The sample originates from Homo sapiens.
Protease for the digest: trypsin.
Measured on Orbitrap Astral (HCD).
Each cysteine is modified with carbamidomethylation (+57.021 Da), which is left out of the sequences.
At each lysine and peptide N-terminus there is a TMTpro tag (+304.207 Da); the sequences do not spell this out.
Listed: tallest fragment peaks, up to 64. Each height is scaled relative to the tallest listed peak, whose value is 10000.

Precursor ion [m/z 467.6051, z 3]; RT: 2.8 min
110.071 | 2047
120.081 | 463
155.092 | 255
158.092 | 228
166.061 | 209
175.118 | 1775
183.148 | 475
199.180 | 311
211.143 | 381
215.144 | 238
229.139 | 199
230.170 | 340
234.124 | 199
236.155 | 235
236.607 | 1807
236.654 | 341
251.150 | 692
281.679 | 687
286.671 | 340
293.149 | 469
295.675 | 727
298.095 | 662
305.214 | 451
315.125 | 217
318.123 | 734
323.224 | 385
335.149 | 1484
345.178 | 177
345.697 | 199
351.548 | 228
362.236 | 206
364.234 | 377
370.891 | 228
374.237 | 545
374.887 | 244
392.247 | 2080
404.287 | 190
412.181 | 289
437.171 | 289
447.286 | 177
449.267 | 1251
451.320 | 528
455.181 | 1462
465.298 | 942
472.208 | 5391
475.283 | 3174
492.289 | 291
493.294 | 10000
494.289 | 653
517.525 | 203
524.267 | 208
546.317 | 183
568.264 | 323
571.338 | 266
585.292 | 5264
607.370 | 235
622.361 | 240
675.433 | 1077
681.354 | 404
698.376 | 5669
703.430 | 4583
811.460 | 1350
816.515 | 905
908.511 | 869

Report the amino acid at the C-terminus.
Arginine, R.

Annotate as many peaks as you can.
y1 175.12
y2 335.15
y3 472.21
y3++ 236.61
y4 585.29
y4++ 293.15
y5 698.38
y6 811.46
y7 908.51
b1 392.25
b2 493.29
b4 703.43
b5 816.52
y1-NH3 158.09
y2-NH3 318.12
y3-NH3 455.18
y4-NH3 568.26
y5-NH3 681.35
b2-H2O 475.28
a2 465.30
a4 675.43
internal PL-CO 183.15
internal PL 211.14
internal IH 251.15
internal HC 298.10
internal LIH 364.23
internal LIHC 524.27
imm(H) 110.07
intact tag 305.21

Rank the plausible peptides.
STPLLIHCR [0.99]